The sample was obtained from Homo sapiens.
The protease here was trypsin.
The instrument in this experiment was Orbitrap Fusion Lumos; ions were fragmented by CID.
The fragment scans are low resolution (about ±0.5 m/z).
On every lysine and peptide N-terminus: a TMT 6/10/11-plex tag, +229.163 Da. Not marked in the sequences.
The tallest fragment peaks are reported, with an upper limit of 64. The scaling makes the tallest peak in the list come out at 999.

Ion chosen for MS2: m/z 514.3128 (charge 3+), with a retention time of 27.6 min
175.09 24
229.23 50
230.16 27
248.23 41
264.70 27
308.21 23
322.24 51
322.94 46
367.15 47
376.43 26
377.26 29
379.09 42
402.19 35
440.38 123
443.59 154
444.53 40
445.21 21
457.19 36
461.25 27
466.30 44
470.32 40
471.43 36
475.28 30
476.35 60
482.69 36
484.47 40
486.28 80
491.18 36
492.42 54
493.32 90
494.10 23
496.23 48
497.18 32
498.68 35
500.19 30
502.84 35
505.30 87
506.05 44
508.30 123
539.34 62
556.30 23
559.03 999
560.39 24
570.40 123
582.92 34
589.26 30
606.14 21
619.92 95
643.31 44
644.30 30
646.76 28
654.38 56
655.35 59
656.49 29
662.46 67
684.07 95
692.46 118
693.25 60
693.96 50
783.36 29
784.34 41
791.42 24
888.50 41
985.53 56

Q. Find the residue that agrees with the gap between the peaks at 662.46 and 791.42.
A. The peaks are 128.96 apart, matching glutamate (E) with residue mass 129.04.

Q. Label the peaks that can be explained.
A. 175.09 y1+ | 402.19 y3+ | 440.38 b6++ | 457.19 b2+ | 493.32 y8++ | 508.30 p-H2O+++ | 556.30 b3+ | 570.40 b8++ | 619.92 b9++ | 662.46 y5+ | 684.07 b10++ | 791.42 y6+ | 888.50 y7+ | 985.53 y8+

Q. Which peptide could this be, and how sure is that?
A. ARVPPEFLVQR - almost certain

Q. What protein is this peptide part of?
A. Mannosyl-oligosaccharide glucosidase (MOGS, Q13724), residues 496 to 506.

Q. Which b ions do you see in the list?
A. b2, b3, b6, b8, b9 and b10.